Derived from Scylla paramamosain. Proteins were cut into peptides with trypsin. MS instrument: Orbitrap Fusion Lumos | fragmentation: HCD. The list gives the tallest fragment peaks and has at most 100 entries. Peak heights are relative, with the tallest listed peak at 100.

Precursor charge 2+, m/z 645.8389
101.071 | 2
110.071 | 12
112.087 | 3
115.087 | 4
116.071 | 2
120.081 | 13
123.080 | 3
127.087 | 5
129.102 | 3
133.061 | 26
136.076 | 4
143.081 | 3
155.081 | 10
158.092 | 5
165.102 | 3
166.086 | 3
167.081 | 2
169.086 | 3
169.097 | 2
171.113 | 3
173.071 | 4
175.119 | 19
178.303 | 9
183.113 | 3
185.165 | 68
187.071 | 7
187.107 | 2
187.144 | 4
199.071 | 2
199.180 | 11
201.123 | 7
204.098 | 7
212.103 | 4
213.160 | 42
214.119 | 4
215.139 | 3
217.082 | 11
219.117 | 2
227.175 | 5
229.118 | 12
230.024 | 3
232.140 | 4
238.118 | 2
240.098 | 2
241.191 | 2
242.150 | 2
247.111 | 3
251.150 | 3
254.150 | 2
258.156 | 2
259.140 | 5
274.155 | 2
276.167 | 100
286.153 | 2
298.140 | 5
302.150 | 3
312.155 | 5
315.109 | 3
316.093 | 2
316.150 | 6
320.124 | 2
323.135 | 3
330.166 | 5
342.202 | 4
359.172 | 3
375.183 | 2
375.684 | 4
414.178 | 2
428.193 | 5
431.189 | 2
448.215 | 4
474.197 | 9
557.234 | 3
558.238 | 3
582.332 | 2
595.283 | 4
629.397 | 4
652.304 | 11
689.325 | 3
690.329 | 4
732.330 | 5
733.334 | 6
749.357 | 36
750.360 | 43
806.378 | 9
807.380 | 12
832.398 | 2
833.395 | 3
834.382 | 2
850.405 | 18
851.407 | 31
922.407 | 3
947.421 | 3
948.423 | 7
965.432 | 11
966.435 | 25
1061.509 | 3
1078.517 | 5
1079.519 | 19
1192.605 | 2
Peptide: VLIDTPGFGDTR (99%)
Chemical formula: C57H91N15O19
Calculated monoisotopic mass: 1289.6616 Da
Share of listed intensity explained: 55%
Bond coverage: 9 of 11
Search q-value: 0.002
Specificity: one end was not made by the enzyme
Ion assignments: 175.119 y1 | 276.167 y2 | 448.215 y4 | 595.283 y5 | 652.304 y6 | 749.357 y7 | 375.183 y7²⁺ | 850.405 y8 | 965.432 y9 | 1078.517 y10 | 213.160 b2 | 158.092 y1-NH3 | 258.156 y2-H2O | 259.140 y2-NH3 | 431.189 y4-NH3 | 732.330 y7-NH3 | 832.398 y8-H2O | 947.421 y9-H2O | 185.165 a2 | 127.087 PG-CO internal | 155.081 PG internal | 199.071 DT-H2O internal | 199.180 LI-CO internal | 201.123 ID-CO internal | 217.082 DT internal | 227.175 LI internal | 229.118 ID internal | 302.150 PGF internal | 312.155 IDT-H2O internal | 320.124 FGD internal | 330.166 IDT internal | 342.202 LID internal | 359.172 PGFG internal | 474.197 PGFGD internal | 112.087 imm(R-NH3) | 120.081 imm(F)